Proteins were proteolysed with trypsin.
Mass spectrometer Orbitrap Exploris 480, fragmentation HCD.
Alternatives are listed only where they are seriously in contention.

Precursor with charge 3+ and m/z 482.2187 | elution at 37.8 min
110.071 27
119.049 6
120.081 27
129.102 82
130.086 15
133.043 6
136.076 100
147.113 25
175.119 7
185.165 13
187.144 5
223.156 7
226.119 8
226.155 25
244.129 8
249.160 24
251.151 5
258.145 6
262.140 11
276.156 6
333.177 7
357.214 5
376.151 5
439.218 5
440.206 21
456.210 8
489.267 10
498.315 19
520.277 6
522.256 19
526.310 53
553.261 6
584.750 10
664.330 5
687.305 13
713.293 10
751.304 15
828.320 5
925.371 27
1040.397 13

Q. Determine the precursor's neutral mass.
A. Multiplying (m/z − 1.00728) by 3 gives a neutral mass of 1443.634 Da.

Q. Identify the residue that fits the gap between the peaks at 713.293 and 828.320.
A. It works out to 115.027, which fits aspartate (D) (residue mass 115.027).

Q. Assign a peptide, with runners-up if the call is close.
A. YIKDPDC[Carbamidomethyl]NYEK
How sure: 0.99

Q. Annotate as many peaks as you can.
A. 129.102 (y1-H2O+) | 130.086 (y1-NH3+) | 133.043 (immonium C(cam)) | 136.076 (immonium Y) | 147.113 (y1+) | 249.160 (a2+) | 258.145 (y2-H2O+) | 276.156 (y2+) | 357.214 (IKD internal) | 439.218 (y3+) | 456.210 (KDPD internal) | 520.277 (b4+) | 553.261 (y4+) | 584.750 (y9++) | 713.293 (y5+) | 828.320 (y6+) | 925.371 (y7+) | 1040.397 (y8+)

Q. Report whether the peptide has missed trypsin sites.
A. n = 1; after K3.

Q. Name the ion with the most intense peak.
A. The ion observed at m/z 136.076 is immonium Y. It represents the immonium ion of tyrosine.

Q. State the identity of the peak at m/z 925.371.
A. mz=925.371; ion=y7+; description=the last 7 residues (PDCNYEK), charge 1+

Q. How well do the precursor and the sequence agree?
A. Calculation gives m/z 482.2186, hence an error of +0.2 ppm.